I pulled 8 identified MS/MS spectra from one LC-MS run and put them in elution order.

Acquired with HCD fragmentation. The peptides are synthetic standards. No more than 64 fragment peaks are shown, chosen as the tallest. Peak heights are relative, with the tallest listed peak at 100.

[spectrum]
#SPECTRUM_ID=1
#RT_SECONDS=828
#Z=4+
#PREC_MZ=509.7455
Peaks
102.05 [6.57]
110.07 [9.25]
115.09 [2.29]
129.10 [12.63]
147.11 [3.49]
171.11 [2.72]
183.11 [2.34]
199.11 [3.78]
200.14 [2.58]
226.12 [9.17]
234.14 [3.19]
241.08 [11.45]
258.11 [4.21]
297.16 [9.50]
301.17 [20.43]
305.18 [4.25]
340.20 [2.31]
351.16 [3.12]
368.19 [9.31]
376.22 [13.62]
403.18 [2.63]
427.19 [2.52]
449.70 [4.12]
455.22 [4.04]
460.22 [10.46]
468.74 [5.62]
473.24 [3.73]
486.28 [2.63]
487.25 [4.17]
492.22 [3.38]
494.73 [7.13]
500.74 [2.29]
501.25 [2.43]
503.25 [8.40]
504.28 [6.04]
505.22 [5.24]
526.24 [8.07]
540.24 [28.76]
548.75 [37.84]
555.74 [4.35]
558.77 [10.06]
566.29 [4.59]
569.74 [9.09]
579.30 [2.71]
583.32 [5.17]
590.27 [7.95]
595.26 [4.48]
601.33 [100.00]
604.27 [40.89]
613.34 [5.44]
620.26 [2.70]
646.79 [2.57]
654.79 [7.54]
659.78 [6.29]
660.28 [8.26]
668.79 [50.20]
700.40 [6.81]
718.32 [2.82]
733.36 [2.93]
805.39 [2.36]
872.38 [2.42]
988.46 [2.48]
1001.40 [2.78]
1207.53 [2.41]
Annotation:
m/z 102.05: Imm-E
m/z 110.07: Imm-H
m/z 129.10: y1-H2O
m/z 147.11: y1
m/z 171.11: a2
m/z 199.11: b2
m/z 226.12: PQ internal
m/z 234.14: y2
m/z 258.11: QE internal
m/z 297.16: PQA internal
m/z 301.17: y6++
m/z 305.18: y3
m/z 368.19: PQAA internal
m/z 376.22: y4
m/z 403.18: b11+++
m/z 455.22: PQAAS internal
m/z 460.22: b9++
m/z 487.25: y5-NH3
m/z 504.28: y5
m/z 540.24: b10++
m/z 579.30: b5
m/z 583.32: y6-H2O
m/z 595.26: b11-H2O++
m/z 601.33: y6
m/z 604.27: b11++
m/z 659.78: b12-H2O++
m/z 660.28: b12-NH3++
m/z 668.79: b12++
m/z 700.40: y7
m/z 718.32: b13++
m/z 805.39: b7
m/z 1207.53: b11
Match: PTHSRPEGGC(+57.02)QEVPQAASK
Confidence: high
Monoisotopic mass: 2034.9541 Da; Precursor mass error: -0.6 ppm; Share of listed intensity explained: 69%; Cleavages seen: 13 of 18

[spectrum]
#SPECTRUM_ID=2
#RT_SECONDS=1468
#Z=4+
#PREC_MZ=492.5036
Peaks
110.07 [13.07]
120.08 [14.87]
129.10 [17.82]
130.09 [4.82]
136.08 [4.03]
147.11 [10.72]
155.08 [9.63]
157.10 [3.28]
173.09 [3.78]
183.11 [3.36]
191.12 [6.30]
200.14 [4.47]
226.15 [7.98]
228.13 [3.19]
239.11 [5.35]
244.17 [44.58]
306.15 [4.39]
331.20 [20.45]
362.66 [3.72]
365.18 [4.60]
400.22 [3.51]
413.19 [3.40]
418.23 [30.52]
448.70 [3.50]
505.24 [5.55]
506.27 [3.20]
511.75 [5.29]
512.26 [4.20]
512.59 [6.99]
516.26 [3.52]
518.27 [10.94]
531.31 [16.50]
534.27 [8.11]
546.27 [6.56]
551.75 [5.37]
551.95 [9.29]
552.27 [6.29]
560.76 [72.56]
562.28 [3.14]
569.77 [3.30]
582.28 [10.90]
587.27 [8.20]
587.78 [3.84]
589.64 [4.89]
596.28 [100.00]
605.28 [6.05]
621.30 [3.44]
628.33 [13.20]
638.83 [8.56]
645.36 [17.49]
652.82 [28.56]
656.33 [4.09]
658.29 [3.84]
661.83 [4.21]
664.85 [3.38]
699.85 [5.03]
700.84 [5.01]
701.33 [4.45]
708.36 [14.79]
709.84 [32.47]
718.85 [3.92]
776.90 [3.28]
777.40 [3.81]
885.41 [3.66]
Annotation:
m/z 110.07: Imm-H
m/z 129.10: y1-H2O
m/z 130.09: y1-NH3
m/z 147.11: y1
m/z 157.10: y3-H2O++
m/z 173.09: a2
m/z 200.14: LN-CO internal
m/z 226.15: y2-H2O
m/z 228.13: LN internal
m/z 239.11: TH internal
m/z 244.17: y2
m/z 331.20: y3
m/z 400.22: y4-H2O
m/z 418.23: y4
m/z 512.26: b10++
m/z 518.27: y15+++
m/z 531.31: y5
m/z 534.27: b5-H2O
m/z 546.27: b16+++
m/z 551.95: y16+++
m/z 552.27: b5
m/z 560.76: b11-H2O++
m/z 569.77: b11++
m/z 589.64: y17+++
m/z 596.28: b12-H2O++
m/z 605.28: b12++
m/z 621.30: b6-H2O
m/z 628.33: y6-NH3
m/z 645.36: y6
m/z 652.82: b13-H2O++
m/z 656.33: y13-NH3++
m/z 661.83: b13++
m/z 664.85: y13++
m/z 699.85: y14-NH3++
m/z 708.36: y14++
m/z 709.84: b14-H2O++
m/z 718.85: b14++
m/z 776.90: y15++
m/z 777.40: y15++ isotope
Match: EALTHSGNRGDALNLSSPK
Confidence: high
Monoisotopic mass: 1965.9868 Da; Precursor mass error: -0.8 ppm; Share of listed intensity explained: 80%; Cleavages seen: 14 of 18

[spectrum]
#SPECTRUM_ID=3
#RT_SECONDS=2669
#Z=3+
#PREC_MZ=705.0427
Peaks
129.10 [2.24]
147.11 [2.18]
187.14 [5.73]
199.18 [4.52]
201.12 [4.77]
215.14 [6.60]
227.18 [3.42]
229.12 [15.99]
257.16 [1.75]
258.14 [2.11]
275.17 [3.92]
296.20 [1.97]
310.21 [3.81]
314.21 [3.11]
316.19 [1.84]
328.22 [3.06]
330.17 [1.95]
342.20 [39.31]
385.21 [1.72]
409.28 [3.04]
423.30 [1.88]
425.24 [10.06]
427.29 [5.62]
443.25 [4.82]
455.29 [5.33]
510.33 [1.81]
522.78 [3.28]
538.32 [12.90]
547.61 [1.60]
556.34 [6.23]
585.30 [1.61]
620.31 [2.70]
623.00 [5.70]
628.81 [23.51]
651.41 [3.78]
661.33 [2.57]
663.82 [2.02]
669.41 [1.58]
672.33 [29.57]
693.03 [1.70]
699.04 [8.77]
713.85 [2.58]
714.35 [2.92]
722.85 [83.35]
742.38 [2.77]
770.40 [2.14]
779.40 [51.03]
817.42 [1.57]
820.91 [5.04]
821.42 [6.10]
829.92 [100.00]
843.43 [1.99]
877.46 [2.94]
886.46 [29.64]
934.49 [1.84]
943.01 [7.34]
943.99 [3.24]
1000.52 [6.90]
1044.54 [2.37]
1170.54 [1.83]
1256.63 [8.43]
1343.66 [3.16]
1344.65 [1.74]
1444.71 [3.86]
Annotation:
m/z 129.10: y1-H2O
m/z 147.11: y1
m/z 187.14: LT-CO internal
m/z 199.18: LL-CO internal
m/z 201.12: a2
m/z 215.14: LT internal
m/z 227.18: LL internal
m/z 229.12: b2
m/z 257.16: y2-H2O
m/z 258.14: y2-NH3
m/z 275.17: y2
m/z 310.21: LLT-H2O internal
m/z 314.21: a3
m/z 316.19: TIT internal
m/z 328.22: LLT internal
m/z 342.20: b3
m/z 427.29: a4
m/z 443.25: DLLT internal
m/z 455.29: b4
m/z 522.78: y9++
m/z 538.32: b5-H2O
m/z 556.34: b5
m/z 620.31: y11-NH3++
m/z 628.81: y11++
m/z 651.41: b6-H2O
m/z 663.82: y12-NH3++
m/z 669.41: b6
m/z 672.33: y12++
m/z 699.04: precursor-H2O+++
m/z 713.85: y13-H2O++
m/z 714.35: y13-NH3++
m/z 722.85: y13++
m/z 770.40: y14-H2O++
m/z 779.40: y14++
m/z 817.42: y7
m/z 820.91: y15-H2O++
m/z 821.42: y15-H2O++ isotope
m/z 829.92: y15++
m/z 877.46: y16-H2O++
m/z 886.46: y16++
m/z 934.49: y17-NH3++
m/z 943.01: y17++
m/z 1000.52: y18++
m/z 1044.54: y9
m/z 1256.63: y11
m/z 1343.66: y12
m/z 1444.71: y13
Match: LDLLTITSPDNLREGAEQK
Confidence: high
Monoisotopic mass: 2112.1063 Da; Precursor mass error: +0.0 ppm; Share of listed intensity explained: 92%; Cleavages seen: 12 of 18

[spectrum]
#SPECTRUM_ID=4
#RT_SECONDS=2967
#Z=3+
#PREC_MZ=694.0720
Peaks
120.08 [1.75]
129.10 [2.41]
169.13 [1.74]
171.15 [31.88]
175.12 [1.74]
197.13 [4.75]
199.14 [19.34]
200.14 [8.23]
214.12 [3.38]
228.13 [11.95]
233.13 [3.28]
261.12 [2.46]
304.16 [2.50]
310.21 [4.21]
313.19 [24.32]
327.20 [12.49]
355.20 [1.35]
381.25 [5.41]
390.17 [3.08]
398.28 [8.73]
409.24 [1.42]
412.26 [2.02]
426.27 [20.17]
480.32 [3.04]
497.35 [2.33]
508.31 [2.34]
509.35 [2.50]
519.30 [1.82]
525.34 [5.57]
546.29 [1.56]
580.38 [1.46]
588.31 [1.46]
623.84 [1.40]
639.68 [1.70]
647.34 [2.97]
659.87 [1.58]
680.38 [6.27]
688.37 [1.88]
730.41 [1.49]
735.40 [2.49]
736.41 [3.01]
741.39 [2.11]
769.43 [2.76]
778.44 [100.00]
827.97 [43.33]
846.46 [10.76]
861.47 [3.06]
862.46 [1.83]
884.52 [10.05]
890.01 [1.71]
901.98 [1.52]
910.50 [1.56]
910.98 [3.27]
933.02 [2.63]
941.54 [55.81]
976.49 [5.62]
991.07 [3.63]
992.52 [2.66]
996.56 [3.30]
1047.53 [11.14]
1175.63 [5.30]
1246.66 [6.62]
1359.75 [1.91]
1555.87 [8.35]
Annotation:
m/z 169.13: VP-CO internal
m/z 171.15: a2
m/z 175.12: y1
m/z 197.13: VP internal
m/z 199.14: b2
m/z 200.14: AK internal
m/z 214.12: VN internal
m/z 228.13: NI internal
m/z 304.16: y2
m/z 310.21: IVP internal
m/z 313.19: b3
m/z 327.20: VNI internal
m/z 381.25: PVIA internal
m/z 398.28: a4
m/z 409.24: b4-NH3
m/z 426.27: b4
m/z 508.31: b5-NH3
m/z 509.35: PVIAK internal
m/z 525.34: b5
m/z 546.29: y4
m/z 580.38: PVIAKA internal
m/z 588.31: y10++
m/z 623.84: y11++
m/z 647.34: y5
m/z 680.38: y12++
m/z 769.43: y14-H2O++
m/z 778.44: y14++
m/z 827.97: y15++
m/z 861.47: y7
m/z 884.52: y16++
m/z 933.02: y17-NH3++
m/z 941.54: y17++
m/z 976.49: y8
m/z 991.07: y18++
m/z 1047.53: y9
m/z 1175.63: y10
m/z 1246.66: y11
m/z 1359.75: y12
m/z 1555.87: y14
Match: VVNIVPVIAKADTLTLEER
Confidence: high
Monoisotopic mass: 2079.1940 Da; Precursor mass error: +0.1 ppm; Share of listed intensity explained: 87%; Cleavages seen: 15 of 18

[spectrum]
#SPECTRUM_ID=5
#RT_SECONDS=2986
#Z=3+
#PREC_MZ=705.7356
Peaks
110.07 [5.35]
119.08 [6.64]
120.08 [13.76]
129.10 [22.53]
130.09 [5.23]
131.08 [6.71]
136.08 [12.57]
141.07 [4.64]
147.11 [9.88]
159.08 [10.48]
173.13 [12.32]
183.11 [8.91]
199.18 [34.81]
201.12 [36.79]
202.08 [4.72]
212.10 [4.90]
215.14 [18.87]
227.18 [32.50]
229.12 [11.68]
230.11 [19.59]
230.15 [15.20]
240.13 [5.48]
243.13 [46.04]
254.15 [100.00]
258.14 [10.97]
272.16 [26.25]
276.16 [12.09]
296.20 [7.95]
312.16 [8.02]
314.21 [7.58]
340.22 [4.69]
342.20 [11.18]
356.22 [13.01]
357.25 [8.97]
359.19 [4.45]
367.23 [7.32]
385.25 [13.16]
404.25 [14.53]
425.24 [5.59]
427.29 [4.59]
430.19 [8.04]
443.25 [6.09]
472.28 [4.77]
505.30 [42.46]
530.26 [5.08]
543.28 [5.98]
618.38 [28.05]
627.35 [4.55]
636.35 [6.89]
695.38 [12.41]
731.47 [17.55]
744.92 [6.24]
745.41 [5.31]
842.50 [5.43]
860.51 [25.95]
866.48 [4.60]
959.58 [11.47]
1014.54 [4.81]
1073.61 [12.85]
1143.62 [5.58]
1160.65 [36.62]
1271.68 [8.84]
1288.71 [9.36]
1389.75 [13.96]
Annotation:
m/z 129.10: y1-H2O
m/z 130.09: y1-NH3
m/z 131.08: a2
m/z 141.07: b2-H2O
m/z 147.11: y1
m/z 159.08: b2
m/z 173.13: SL-CO internal
m/z 183.11: SL-H2O internal
m/z 199.18: LL-CO internal
m/z 201.12: SL internal
m/z 202.08: SN internal
m/z 212.10: TQ-H2O internal
m/z 215.14: IT internal
m/z 227.18: LL internal
m/z 229.12: EV internal
m/z 230.11: TQ internal
m/z 230.15: TK internal
m/z 243.13: LE internal
m/z 254.15: b3-H2O
m/z 258.14: y2-H2O
m/z 272.16: b3
m/z 276.16: y2
m/z 296.20: SLL-H2O internal
m/z 314.21: SLL internal
m/z 342.20: LEV internal
m/z 356.22: LLE internal
m/z 357.25: a4
m/z 359.19: TKE internal
m/z 367.23: b4-H2O
m/z 385.25: b4
m/z 404.25: y3
m/z 427.29: SLLL internal
m/z 443.25: LEVT internal
m/z 472.28: ITKE internal
m/z 505.30: y4
m/z 618.38: y5
m/z 636.35: y11-NH3++
m/z 695.38: y12++
m/z 731.47: y6
m/z 744.92: y13++
m/z 842.50: y7-H2O
m/z 860.51: y7
m/z 959.58: y8
m/z 1073.61: y9
m/z 1143.62: y10-NH3
m/z 1160.65: y10
m/z 1271.68: y11-NH3
m/z 1288.71: y11
m/z 1389.75: y12
Match: ASLLLEVTQSNVEIITKEK
Confidence: high
Monoisotopic mass: 2114.1835 Da; Precursor mass error: +0.7 ppm; Share of listed intensity explained: 89%; Cleavages seen: 16 of 18

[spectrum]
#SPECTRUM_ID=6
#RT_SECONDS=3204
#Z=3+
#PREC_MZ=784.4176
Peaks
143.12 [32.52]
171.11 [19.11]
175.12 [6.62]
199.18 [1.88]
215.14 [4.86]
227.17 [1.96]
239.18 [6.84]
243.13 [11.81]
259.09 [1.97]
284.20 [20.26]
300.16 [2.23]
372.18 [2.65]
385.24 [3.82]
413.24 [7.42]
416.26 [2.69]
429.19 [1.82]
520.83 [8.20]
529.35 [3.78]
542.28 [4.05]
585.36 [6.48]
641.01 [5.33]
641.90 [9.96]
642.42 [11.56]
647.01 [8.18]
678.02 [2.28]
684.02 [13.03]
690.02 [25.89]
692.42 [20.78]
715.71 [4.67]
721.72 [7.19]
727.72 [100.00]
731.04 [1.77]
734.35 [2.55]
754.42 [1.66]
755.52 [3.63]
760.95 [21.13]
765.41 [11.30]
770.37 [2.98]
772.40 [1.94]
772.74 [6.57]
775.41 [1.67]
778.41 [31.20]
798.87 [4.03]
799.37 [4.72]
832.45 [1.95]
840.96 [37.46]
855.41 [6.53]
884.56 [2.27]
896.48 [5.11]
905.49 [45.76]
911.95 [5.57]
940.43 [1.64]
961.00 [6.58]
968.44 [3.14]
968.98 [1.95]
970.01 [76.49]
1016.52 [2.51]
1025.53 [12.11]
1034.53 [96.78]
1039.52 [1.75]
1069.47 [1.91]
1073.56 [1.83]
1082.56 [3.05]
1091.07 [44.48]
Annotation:
m/z 143.12: a2
m/z 171.11: b2
m/z 175.12: y1
m/z 199.18: LL-CO internal
m/z 215.14: TL internal
m/z 227.17: LL internal
m/z 243.13: LE internal
m/z 259.09: EE internal
m/z 284.20: b3
m/z 372.18: LEE internal
m/z 385.24: a4
m/z 413.24: b4
m/z 416.26: y3
m/z 520.83: y8++
m/z 529.35: y4
m/z 542.28: b5
m/z 585.36: y9++
m/z 641.90: y10++
m/z 690.02: y16+++
m/z 692.42: y11++
m/z 727.72: y17+++
m/z 734.35: b12++
m/z 755.52: y6
m/z 760.95: y12++
m/z 765.41: y18+++
m/z 778.41: precursor-H2O+++
m/z 798.87: b13++
m/z 799.37: b13++ isotope
m/z 832.45: y13-NH3++
m/z 840.96: y13++
m/z 855.41: b14++
m/z 884.56: y7
m/z 896.48: y14-H2O++
m/z 905.49: y14++
m/z 911.95: b15++
m/z 961.00: y15-H2O++
m/z 970.01: y15++
m/z 1016.52: b17-NH3++
m/z 1025.53: y16-H2O++
m/z 1034.53: y16++
m/z 1069.47: b9
m/z 1082.56: y17-NH3++
m/z 1091.07: y17++
Match: GLLEEEC(+57.02)HTLEREILILQR
Confidence: high
Monoisotopic mass: 2350.2315 Da; Precursor mass error: -0.2 ppm; Share of listed intensity explained: 89%; Cleavages seen: 17 of 18

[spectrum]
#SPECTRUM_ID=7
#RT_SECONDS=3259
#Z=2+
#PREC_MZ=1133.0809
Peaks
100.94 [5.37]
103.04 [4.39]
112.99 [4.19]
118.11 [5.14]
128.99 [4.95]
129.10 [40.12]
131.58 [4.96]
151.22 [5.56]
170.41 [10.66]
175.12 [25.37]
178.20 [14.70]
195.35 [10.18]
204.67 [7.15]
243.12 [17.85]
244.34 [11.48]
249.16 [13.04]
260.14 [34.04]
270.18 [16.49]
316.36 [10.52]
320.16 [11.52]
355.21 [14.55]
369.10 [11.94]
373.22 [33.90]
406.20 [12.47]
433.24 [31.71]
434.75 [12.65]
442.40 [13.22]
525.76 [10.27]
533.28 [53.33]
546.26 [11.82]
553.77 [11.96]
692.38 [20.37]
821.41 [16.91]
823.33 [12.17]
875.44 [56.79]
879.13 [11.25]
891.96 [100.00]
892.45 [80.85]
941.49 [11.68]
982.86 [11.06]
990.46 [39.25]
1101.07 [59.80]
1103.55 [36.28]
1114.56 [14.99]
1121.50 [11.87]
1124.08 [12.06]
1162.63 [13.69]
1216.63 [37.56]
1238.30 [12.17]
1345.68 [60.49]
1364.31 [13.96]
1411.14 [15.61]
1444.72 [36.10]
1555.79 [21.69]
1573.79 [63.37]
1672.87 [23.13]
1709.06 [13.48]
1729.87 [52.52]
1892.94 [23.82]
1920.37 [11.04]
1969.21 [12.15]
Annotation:
m/z 175.12: y1
m/z 243.12: b2-NH3
m/z 260.14: b2
m/z 320.16: YGV internal
m/z 355.21: b3-H2O
m/z 373.22: b3
m/z 433.24: IYGV internal
m/z 533.28: y4
m/z 692.38: b6
m/z 821.41: b7
m/z 875.44: y7
m/z 990.46: y8
m/z 1103.55: y9
m/z 1124.08: precursor-H2O++
m/z 1162.63: b10
m/z 1216.63: y10
m/z 1345.68: y11
m/z 1444.72: y12
m/z 1555.79: y13-H2O
m/z 1573.79: y13
m/z 1672.87: y14
m/z 1729.87: y15
m/z 1892.94: y16
Match: MKIYGVEVEIIDINDNFPR
Confidence: high
Monoisotopic mass: 2264.1511 Da; Precursor mass error: -1.7 ppm; Share of listed intensity explained: 53%; Cleavages seen: 13 of 18

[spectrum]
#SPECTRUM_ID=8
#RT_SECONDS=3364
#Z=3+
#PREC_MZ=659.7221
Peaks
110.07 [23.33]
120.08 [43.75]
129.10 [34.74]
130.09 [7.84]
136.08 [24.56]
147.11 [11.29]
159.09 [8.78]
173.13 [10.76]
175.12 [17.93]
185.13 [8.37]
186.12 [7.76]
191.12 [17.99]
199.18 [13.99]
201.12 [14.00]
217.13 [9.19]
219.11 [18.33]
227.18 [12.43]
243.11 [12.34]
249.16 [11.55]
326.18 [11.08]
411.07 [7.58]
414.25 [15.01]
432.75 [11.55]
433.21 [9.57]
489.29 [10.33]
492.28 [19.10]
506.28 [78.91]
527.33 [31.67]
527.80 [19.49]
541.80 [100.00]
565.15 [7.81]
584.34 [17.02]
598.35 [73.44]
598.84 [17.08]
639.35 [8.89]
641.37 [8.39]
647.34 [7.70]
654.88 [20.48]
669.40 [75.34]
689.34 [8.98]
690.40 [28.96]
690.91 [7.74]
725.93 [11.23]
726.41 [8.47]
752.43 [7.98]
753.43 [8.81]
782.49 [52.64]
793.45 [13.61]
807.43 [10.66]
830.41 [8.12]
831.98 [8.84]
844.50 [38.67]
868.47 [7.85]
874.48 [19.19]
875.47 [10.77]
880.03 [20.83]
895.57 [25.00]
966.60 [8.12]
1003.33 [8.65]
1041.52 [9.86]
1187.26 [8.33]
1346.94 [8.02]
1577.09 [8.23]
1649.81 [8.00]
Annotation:
m/z 110.07: Imm-H
m/z 120.08: Imm-F
m/z 175.12: y1
m/z 185.13: LA internal
m/z 191.12: a2
m/z 199.18: LL-CO internal
m/z 219.11: b2
m/z 227.18: LL internal
m/z 326.18: y3-NH3
m/z 414.25: y4
m/z 506.28: b9++
m/z 527.33: y5
m/z 541.80: b10++
m/z 654.88: b12++
m/z 669.40: y7
m/z 690.40: b13++
m/z 725.93: b14++
m/z 782.49: y8
m/z 844.50: y16++
m/z 874.48: b8
m/z 880.03: y17++
m/z 895.57: y9
m/z 966.60: y10
Match: AFAPFRLAHALLAALAPAR
Confidence: high
Monoisotopic mass: 1976.1472 Da; Precursor mass error: -1.4 ppm; Share of listed intensity explained: 57%; Cleavages seen: 11 of 18